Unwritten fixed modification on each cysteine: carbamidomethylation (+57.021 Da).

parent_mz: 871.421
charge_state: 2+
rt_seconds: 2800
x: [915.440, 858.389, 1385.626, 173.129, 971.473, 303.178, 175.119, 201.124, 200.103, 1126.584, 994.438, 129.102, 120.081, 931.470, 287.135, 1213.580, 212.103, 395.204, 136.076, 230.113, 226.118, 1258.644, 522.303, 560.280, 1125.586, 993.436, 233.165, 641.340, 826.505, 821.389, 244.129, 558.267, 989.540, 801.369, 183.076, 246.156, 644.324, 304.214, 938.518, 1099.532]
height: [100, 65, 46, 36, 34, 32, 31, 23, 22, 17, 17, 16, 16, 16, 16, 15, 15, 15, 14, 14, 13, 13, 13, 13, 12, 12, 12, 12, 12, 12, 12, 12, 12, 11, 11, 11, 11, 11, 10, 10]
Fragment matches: a2 129.10 | immonium Y 136.08 | y1 175.12 | b3-H2O 226.12 | b3 244.13 | y3 395.20 | y4 558.27 | y6 801.37 | y7 858.39 | y8 971.47 | y9 1099.53 | y10 1213.58 | y12 1385.63
Possible peptides:
1. VGSIGDNQLGGWYGYR [99%]
Mods: none
Molecular formula: C78H112N22O24
Intensity explained: 37%
Bonds covered: 10 of 15
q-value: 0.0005
Protein: Cell-cell signaling protein, C-factor (csgA, P73688)
Residues: 155-170
Neutral mass: 1740.827 Da

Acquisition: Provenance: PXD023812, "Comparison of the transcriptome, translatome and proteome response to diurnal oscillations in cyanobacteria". The sample comes from Synechocystis sp. PCC 6803 substr. GT-I. The sample: strain: PCC 6803 substrain GT-I; material: cells; medium: BG-11; setting: turbidostat photobioreactor, artificial day-night light regime, 7% CO2. Digestion was done with trypsin. Mass spectrometer Q Exactive HF, fragmentation HCD.